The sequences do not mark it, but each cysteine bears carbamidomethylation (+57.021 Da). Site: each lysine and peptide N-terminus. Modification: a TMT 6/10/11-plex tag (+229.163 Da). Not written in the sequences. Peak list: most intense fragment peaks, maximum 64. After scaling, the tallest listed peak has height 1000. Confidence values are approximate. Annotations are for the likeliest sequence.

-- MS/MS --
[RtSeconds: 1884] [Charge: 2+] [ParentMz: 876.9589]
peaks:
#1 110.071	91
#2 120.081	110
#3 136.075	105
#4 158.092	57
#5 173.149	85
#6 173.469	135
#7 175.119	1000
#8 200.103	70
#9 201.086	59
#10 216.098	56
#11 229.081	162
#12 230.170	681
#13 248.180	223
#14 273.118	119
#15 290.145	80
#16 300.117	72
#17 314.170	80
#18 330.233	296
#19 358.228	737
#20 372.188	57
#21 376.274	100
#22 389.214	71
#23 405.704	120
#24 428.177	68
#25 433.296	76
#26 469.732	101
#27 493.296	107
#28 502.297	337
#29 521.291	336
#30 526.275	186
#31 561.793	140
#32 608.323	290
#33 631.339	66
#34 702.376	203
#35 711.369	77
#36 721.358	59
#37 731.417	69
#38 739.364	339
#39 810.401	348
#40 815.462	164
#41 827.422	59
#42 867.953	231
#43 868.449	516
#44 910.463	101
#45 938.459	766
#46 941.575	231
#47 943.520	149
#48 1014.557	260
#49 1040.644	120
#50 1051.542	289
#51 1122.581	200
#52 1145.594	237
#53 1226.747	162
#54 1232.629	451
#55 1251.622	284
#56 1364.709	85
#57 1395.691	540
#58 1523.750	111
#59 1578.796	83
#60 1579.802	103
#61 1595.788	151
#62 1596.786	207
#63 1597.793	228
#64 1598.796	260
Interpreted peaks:
imm Y: 136.08
y(1)-NH3: 158.09
y(1): 175.12
AQ internal: 200.10
AE internal: 201.09
whole tag: 230.17
y(2)-NH3: 273.12
y(2): 290.15
IAE internal: 314.17
a(1): 330.23
b(1): 358.23
y(3)-NH3: 372.19
y(3): 389.21
a(2): 493.30
y(4): 502.30
b(2): 521.29
b(3): 608.32
y(5): 631.34
y(6): 702.38
a(4): 711.37
b(4)-H2O: 721.36
b(4): 739.36
b(5): 810.40
y(7): 815.46
prec-H2O²⁺: 867.95
prec-NH3²⁺: 868.45
a(6): 910.46
b(6): 938.46
y(8): 943.52
y(9): 1014.56
b(7): 1051.54
b(8): 1122.58
y(10): 1145.59
y(11): 1232.63
b(9): 1251.62
b(10): 1364.71
y(12): 1395.69
b(12): 1578.80
b(12) M+1: 1579.80
Candidate peptides:
  QYSMAQIAELVDR (99%)
Mods: only the fixed ones; Calculated mass: 1751.9079 Da; Mass error: -2.7 ppm; Share of listed intensity explained: 75%; Source protein: NADH dehydrogenase (Ubiquinone)-like protein (CTHT_0048740, G0SB35); Organism: Chaetomium thermophilum; Observed mass: 1751.903 Da

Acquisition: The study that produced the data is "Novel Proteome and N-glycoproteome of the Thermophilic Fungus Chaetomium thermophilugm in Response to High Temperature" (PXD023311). The sample was sourced from Thermochaetoides thermophila. Conditions of this sample: strain: CGMCC 3.17990; material: mycelium; medium: CCM medium; time: 3 days growth; temperature: 30, 50 and 55 °C mixed in one TMT set; fraction: 4. The sample was digested using trypsin. MS instrument: Q Exactive Plus | fragmentation: HCD.